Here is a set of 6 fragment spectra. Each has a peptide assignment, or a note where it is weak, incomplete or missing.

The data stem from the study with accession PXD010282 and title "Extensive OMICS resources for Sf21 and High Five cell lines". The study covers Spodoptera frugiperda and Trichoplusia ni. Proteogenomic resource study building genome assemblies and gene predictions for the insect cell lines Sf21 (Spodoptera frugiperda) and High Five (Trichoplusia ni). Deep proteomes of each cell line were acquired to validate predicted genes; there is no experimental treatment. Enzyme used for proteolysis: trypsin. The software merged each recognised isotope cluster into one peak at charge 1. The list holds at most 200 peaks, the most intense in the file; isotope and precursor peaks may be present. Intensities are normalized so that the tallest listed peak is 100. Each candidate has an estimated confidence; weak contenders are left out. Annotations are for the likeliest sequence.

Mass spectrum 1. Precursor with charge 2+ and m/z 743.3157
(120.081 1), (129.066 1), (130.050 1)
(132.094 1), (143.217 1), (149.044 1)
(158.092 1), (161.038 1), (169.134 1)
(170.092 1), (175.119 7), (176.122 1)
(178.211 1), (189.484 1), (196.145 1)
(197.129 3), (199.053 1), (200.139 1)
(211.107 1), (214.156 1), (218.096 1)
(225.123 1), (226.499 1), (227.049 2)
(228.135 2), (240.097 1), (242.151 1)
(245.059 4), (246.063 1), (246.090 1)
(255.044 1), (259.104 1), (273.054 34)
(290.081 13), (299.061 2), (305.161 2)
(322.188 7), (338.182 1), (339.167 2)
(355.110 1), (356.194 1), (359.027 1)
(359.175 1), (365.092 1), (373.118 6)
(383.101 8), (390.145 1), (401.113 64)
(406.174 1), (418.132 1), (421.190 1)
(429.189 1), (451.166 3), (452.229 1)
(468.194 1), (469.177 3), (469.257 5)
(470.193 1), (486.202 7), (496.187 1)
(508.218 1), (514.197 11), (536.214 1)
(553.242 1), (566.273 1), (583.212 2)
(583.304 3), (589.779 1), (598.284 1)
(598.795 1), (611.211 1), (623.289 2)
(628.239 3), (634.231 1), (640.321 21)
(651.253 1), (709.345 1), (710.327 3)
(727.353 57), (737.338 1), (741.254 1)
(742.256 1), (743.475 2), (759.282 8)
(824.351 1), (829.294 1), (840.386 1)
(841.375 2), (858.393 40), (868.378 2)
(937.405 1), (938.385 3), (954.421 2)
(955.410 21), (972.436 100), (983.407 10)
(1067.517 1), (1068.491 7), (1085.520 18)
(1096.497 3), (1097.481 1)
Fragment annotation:
y1 175.12
y2 322.19
y3 469.26
y4 583.30
y5 640.32
y6 727.35
y7 858.39
y8 972.44
y9 1085.52
b2 290.08
b3 401.11
b4 514.20
b5 628.24
b6 759.28
y1-NH3 158.09
y2-NH3 305.16
y3-NH3 452.23
y4-NH3 566.27
y5-NH3 623.29
y6-H2O 709.35
y6-NH3 710.33
y7-H2O 840.39
y7-NH3 841.38
y7-NH3(2+) 421.19
y8-H2O 954.42
y8-NH3 955.41
y9-H2O 1067.52
y9-NH3 1068.49
y10-H2O(2+) 589.78
b3-H2O 383.10
b4-H2O 496.19
b5-NH3 611.21
b7-NH3 829.29
a3 373.12
a4 486.20
int. Q[Ammonia-loss]I-CO 197.13
int. IN-CO 200.14
int. NM-CO 218.10
int. Q[Ammonia-loss]I 225.12
int. IN 228.14
int. NM 246.09
int. SGN 259.10
int. Q[Ammonia-loss]IN 339.17
int. INM 359.18
int. NMSG 390.15
int. SGNF 406.17
immonium F 120.08
y1 13C 176.12
Best hit: C[Carbamidomethyl]EQ[Ammonia-loss]INMSGNFFR
P(correct): 75%
Neutral mass: 1484.617 Da

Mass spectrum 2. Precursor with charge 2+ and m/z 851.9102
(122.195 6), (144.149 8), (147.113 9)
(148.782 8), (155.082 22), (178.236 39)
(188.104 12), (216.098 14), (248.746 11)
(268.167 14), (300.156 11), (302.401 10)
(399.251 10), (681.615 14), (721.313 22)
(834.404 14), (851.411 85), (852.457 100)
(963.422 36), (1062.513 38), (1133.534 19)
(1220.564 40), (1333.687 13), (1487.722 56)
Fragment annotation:
y1 147.11
y8 963.42
y10 1133.53
y11 1220.56
y14 1487.72
b2 216.10
a2 188.10
int. PG 155.08
int. PGL 268.17
int. AVE 300.16
Best hit: NTPGLSAVEIN[Deamidated]DEQSK
P(correct): 70%
Alternatives: NTPGLSAVEINDEQ[Deamidated]SK (confidence 15%)
Same sequence; the site is what is uncertain.
Protein: Bifunctional lysine-specific demethylase and histidyl-hydroxylase (LOC113505739, A0A7E5WU31)
Protein's organism: Trichoplusia ni
Neutral mass: 1701.806 Da

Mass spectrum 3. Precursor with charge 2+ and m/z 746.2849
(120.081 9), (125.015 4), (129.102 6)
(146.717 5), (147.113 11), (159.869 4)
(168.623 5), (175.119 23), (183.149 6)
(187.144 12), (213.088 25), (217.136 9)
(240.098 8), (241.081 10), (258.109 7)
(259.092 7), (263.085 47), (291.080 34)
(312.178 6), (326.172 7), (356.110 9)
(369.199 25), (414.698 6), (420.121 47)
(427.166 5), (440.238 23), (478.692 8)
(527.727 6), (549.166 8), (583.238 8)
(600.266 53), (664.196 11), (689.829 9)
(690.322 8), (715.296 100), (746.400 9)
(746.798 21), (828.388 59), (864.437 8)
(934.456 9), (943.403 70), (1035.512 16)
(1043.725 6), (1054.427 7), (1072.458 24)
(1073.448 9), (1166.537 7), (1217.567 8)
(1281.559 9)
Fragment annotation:
y1 175.12
y2 312.18
y3 369.20
y4 440.24
y5 600.27
y6 715.30
y7 828.39
y7(2+) 414.70
y8 943.40
y9 1072.46
b2 291.08
b3 420.12
b4 549.17
b5 664.20
y5-NH3 583.24
y9-H2O 1054.43
y9-H2O(2+) 527.73
a2 263.09
int. EE-H2O 241.08
int. EE 259.09
immonium F 120.08
Best hit: C[Pyro-carbamidomethyl]FEEDLDC[Carbamidomethyl]AGHR
P(correct): 75%
Neutral mass: 1490.555 Da

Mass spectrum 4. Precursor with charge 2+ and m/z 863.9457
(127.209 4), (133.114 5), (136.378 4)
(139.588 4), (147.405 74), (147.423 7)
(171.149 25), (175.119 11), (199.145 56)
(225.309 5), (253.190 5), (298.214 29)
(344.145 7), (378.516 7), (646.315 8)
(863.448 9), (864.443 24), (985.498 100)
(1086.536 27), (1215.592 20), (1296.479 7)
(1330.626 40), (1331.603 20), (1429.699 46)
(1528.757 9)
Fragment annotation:
y1 175.12
y5 646.32
y8 985.50
y9 1086.54
y10 1215.59
y11 1330.63
y12 1429.70
y13 1528.76
b2 199.15
b3 298.21
a2 171.15
int. VDE 344.15
Best hit: VVVVDETPLEEN[Deamidated]LNR
P(correct): 50%
Alternatives: VVVVDETPLEENLN[Deamidated]R (confidence 45%)
Same sequence; the site is what is uncertain.
Protein: Coiled-coil domain-containing protein 124 isoform X1 (LOC113496669, A0A7E5VU16)
Protein's organism: Trichoplusia ni
Neutral mass: 1725.877 Da

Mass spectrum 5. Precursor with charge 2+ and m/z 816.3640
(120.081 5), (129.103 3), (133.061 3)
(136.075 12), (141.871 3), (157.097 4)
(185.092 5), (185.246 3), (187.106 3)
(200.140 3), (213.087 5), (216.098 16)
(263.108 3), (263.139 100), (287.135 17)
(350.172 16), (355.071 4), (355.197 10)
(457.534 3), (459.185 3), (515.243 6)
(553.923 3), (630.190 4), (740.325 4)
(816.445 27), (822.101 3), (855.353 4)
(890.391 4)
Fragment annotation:
y2 263.14
y3 350.17
b2 216.10
b3 287.14
b5 515.24
b8 890.39
int. SP-CO 157.10
int. SP 185.09
int. DP 213.09
immonium F 120.08
immonium Y 136.08
Best hit: TNALDPDYTSGFSPF
P(correct): 90%
Protein: RNA-binding protein NOB1 (LOC113493801, A0A7E5VH95)
Protein's organism: Trichoplusia ni
Neutral mass: 1630.713 Da
Cleavage: one end was not made by the enzyme

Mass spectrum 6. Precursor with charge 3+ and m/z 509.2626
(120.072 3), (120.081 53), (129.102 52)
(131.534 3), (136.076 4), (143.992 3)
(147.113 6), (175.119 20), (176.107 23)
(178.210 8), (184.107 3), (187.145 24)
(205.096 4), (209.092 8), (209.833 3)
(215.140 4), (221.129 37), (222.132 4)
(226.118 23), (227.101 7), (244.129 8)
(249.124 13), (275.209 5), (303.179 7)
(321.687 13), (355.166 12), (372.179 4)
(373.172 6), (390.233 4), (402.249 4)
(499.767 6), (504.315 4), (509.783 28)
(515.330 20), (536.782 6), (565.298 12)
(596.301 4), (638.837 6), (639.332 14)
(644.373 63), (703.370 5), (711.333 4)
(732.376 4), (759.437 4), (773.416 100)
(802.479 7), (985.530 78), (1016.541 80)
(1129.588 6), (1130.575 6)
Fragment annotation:
y1 147.11
y2 275.21
y3 390.23
y6 759.44
y8 985.53
y9(2+) 536.78
y10 1129.59
y10(2+) 565.30
y11(2+) 638.84
b2 249.12
y1-H2O 129.10
a2 221.13
int. PEQQI 596.30
int. PEQQID 711.33
immonium F 120.08
a2 13C 222.13
Best hit: FTFGSPEQQIDKK via the M+1 peak
P(correct): 99%
Protein: Nuclear pore complex protein Nup153 (LOC113506133, A0A7E5WVF1)
Protein's organism: Trichoplusia ni
Neutral mass: 1524.766 Da (M+1 peak)